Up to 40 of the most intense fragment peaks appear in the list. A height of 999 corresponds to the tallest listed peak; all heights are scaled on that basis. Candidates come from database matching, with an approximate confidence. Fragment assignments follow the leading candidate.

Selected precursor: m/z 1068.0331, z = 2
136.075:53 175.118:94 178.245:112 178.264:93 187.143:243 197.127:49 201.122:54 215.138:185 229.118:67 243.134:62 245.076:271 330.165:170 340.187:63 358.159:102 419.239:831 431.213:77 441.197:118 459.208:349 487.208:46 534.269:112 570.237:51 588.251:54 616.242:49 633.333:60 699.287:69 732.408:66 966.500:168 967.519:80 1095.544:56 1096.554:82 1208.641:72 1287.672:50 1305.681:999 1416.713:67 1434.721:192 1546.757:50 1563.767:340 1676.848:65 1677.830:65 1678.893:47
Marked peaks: y1 at 175.118; a2 at 187.143; b2-H2O at 197.127; internal ID-CO at 201.122; b2 at 215.138; internal ID at 229.118; internal EI at 243.134; internal DE at 245.076; b3 at 330.165; internal EPI at 340.187; internal IDE at 358.159; y3 at 419.239; a4 at 431.213; b4-H2O at 441.197; b4 at 459.208; y4 at 534.269; y5 at 633.333; y6 at 732.408; y8 at 966.500; y9 at 1095.544; y11-H2O at 1287.672; y11 at 1305.681; y12-H2O at 1416.713; y12 at 1434.721; y13 at 1563.767; y14 at 1676.848
Interpretation: TIDEIEEPIESFVVDPFR
Probability: 99%
Molecular formula: C97H147N21O33
Calculated monoisotopic mass: 2134.0470 Da
Backbone bonds with an ion: 13 of 17
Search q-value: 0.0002
Residues whose order the peaks leave open: T1-I2, P8-I9, S11-F12, P16-F17

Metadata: Experimental condition: organism: Saccharomyces cerevisiae. The proteins were cleaved with trypsin. Fragmentation technique: HCD.